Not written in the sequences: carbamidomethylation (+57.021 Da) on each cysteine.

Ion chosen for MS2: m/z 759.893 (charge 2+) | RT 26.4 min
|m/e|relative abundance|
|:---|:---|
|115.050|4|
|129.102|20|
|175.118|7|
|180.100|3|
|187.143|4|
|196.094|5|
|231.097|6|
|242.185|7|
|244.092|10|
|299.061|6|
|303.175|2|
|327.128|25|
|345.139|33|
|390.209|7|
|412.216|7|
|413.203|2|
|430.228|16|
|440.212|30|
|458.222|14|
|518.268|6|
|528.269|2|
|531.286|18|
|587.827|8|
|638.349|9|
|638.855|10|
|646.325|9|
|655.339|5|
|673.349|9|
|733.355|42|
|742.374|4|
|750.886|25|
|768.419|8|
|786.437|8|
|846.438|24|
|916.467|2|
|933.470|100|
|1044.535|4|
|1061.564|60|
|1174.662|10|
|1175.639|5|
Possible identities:
1) GGETIKSISQQSGAR: very high, 99%
Share of listed intensity explained: 88%
Bonds covered: 12 of 14
Protein: Far upstream element-binding protein 1 (FUBP1, Q96AE4)
Location: 395-409
Observed mass: 1517.771 Da
Peak assignments:
- 933.47: y9
- 1061.56: y10
- 733.36: y7
- 345.14: b4
- 440.21: b5-H2O
- 750.89: p-H2O++
- 327.13: b4-H2O
- 846.44: y8
- 531.29: y10++
- 430.23: a5
- 458.22: b5
- 638.86: y12++ iso1
- 244.09: b3
- 638.35: y12++
- 646.33: y6
- 673.35: b7
- 587.83: y11++
- 786.44: b8
- 768.42: b8-H2O
- 390.21: y4
- 242.19: int(IK)
- 175.12: y1
- 231.10: int(ET)
- 518.27: y5
- 655.34: b7-H2O
- 115.05: b2
- 1044.54: y10-NH3
- 303.18: y3

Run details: The sample under study is from Homo sapiens. Sample details: extract: whole proteome; method: triplex SILAC (light/medium/heavy), basic reversed-phase fractionation, Q Exactive; silac mix: light lenalidomide 1 uM, medium lenalidomide 10 uM, heavy DMSO; fraction: 24. Proteins were subjected to digestion with trypsin. Fragmentation was done with HCD.